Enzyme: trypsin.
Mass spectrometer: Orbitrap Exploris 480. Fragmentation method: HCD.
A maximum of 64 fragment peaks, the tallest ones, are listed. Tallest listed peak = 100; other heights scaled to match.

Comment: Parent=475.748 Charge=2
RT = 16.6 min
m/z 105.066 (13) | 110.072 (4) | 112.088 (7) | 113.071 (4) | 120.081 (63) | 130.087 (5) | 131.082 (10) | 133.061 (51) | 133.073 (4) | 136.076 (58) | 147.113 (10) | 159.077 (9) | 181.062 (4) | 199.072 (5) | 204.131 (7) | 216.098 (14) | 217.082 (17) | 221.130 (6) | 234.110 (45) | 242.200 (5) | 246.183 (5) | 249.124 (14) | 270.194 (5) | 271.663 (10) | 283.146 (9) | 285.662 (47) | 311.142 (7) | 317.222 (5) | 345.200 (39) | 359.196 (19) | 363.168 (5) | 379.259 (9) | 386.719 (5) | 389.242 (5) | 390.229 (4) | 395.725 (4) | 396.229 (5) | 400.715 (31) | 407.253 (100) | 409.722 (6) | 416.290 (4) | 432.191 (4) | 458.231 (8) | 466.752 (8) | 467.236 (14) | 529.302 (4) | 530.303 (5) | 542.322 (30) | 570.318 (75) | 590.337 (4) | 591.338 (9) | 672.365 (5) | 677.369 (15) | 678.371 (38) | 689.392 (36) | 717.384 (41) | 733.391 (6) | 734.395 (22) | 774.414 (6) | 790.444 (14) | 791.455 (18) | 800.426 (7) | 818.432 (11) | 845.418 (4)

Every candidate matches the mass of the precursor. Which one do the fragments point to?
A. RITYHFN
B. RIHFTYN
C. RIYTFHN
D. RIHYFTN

Answer: D
Count the b and y ions that match: 4 for A, 5 for B, 4 for C and 10 for D.

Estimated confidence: highly likely
Interpreted peaks: immonium H at 110.072 | immonium R-NH3 at 112.088 | immonium F at 120.081 | y1 at 133.061 | immonium Y at 136.076 | y2-H2O at 216.098 | y2-NH3 at 217.082 | internal-FT-CO at 221.130 | y2 at 234.110 | a2 at 242.200 | internal-FT at 249.124 | b2 at 270.194 | internal-YF-CO at 283.146 | b4++ at 285.662 | internal-YF at 311.142 | b5++ at 359.196 | y3-H2O at 363.168 | a3 at 379.259 | b3-H2O at 389.242 | b3-NH3 at 390.229 | b6-H2O++ at 400.715 | b3 at 407.253 | b6++ at 409.722 | parent-NH3++ at 467.236 | a4 at 542.322 | b4 at 570.318 | a5 at 689.392 | b5 at 717.384 | a6 at 790.444 | b6-H2O at 800.426 | b6 at 818.432